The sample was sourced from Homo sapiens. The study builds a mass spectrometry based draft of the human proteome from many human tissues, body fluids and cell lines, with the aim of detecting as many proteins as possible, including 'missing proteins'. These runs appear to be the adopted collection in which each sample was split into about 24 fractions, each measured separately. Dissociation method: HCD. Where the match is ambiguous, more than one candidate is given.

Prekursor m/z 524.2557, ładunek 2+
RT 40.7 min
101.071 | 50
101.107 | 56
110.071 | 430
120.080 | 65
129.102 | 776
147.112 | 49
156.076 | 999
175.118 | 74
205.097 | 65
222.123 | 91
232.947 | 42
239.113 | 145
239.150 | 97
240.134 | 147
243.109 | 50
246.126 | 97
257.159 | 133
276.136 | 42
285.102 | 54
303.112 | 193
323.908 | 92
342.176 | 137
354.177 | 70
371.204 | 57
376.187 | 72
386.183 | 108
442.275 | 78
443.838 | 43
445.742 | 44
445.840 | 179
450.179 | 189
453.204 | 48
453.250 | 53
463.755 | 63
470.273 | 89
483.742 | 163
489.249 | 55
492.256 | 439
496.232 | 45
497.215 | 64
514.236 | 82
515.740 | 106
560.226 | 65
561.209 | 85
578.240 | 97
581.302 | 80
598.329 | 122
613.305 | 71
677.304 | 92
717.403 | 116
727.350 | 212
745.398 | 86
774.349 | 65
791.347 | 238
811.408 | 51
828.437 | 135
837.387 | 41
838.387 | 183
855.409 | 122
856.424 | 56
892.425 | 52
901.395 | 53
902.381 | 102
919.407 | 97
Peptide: KQNVQFM(+15.99)H
Match probability: 99%
Precursor error: +0.1 ppm
Explained intensity: 69%
Cleavages seen: 7 of 7
Protein: Ubiquitin carboxyl-terminal hydrolase 9X (USP9X, Q93008)
Protein's organism: Homo sapiens
Measured neutral mass: 1046.497 Da
Order taken from the database: none
Assignments:
101.071 | 50 "immonium Q"
101.107 | 56 "a1"
110.071 | 430 "immonium H"
120.080 | 65 "immonium F"
129.102 | 776 "n/a"
147.112 | 49 "n/a"
156.076 | 999 "y1"
175.118 | 74 "n/a"
205.097 | 65 "n/a"
222.123 | 91 "n/a"
232.947 | 42 "n/a"
239.113 | 145 "y2-64"
239.150 | 97 "b2-18"
240.134 | 147 "b2-17"
243.109 | 50 "int(QN)"
246.126 | 97 "n/a"
257.159 | 133 "b2"
276.136 | 42 "int(QF)"
285.102 | 54 "y2-18"
303.112 | 193 "y2"
323.908 | 92 "n/a"
342.176 | 137 "int(QNV)"
354.177 | 70 "b3-17"
371.204 | 57 "b3"
376.187 | 72 "n/a"
386.183 | 108 "y3-64"
442.275 | 78 "a4"
443.838 | 43 "n/a"
445.742 | 44 "n/a"
445.840 | 179 "n/a"
450.179 | 189 "y3"
453.204 | 48 "n/a"
453.250 | 53 "b4-17"
463.755 | 63 "n/a"
470.273 | 89 "b4"
483.742 | 163 "n/a"
489.249 | 55 "n/a"
492.256 | 439 "precursor-64^2+"
496.232 | 45 "n/a"
497.215 | 64 "n/a"
514.236 | 82 "y4-64"
515.740 | 106 "precursor-17^2+"
560.226 | 65 "y4-18"
561.209 | 85 "y4-17"
578.240 | 97 "y4"
581.302 | 80 "b5-17"
598.329 | 122 "b5"
613.305 | 71 "y5-64"
677.304 | 92 "y5"
717.403 | 116 "a6"
727.350 | 212 "y6-64"
745.398 | 86 "b6"
774.349 | 65 "n/a"
791.347 | 238 "y6"
811.408 | 51 "n/a"
828.437 | 135 "b7-64"
837.387 | 41 "n/a"
838.387 | 183 "n/a"
855.409 | 122 "y7-64"
856.424 | 56 "n/a"
892.425 | 52 "b7"
901.395 | 53 "n/a"
902.381 | 102 "y7-17"
919.407 | 97 "y7"